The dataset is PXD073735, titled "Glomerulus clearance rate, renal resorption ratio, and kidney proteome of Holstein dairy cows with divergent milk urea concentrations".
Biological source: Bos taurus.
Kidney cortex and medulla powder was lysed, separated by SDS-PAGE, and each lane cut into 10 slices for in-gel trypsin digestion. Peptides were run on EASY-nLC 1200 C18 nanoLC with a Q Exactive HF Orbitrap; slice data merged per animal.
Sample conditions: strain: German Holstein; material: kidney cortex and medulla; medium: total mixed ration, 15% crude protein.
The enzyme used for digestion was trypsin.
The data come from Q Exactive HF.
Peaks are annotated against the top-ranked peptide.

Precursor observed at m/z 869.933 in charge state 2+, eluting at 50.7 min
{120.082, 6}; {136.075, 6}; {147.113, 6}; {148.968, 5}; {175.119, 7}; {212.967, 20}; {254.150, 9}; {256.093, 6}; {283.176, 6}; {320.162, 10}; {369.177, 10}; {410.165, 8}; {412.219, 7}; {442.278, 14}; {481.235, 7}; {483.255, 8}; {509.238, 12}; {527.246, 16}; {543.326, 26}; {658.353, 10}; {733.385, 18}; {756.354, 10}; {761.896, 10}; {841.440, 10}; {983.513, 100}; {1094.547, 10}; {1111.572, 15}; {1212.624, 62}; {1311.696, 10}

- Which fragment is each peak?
  175.119 y1 +R, 442.278 y4 +PLG, 543.326 y5 +T, 658.353 y6 +D, 983.513 y9 +PEV, 1111.572 y10 +Q, 1212.624 y11 +T, 1311.696 y12 +V, 733.385 y14++ +PG, 761.896 y15++ +G, 527.246 b6, 756.354 b8 +TQ, 483.255 y9-H2O++, 1094.547 y10-NH3, 256.093 b3-H2O, 410.165 b5-H2O, 509.238 b6-H2O, 254.150 internal-PGV

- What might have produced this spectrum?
  DTGPGVTQPEVDTPLGR, 99%

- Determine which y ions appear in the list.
  y1, y4, y5, y6, y9, y10, y11, y12, y14 and y15.

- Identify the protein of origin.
  Carboxylic ester hydrolase (CES3, F1MI11), residues 29 to 45.

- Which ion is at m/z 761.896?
  m/z 761.896 = y15++; the last 15 residues (GPGVTQPEVDTPLGR), charge 2+.

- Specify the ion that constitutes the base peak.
  The peak at m/z 983.513 is y9: the last 9 residues (PEVDTPLGR), charge 1+.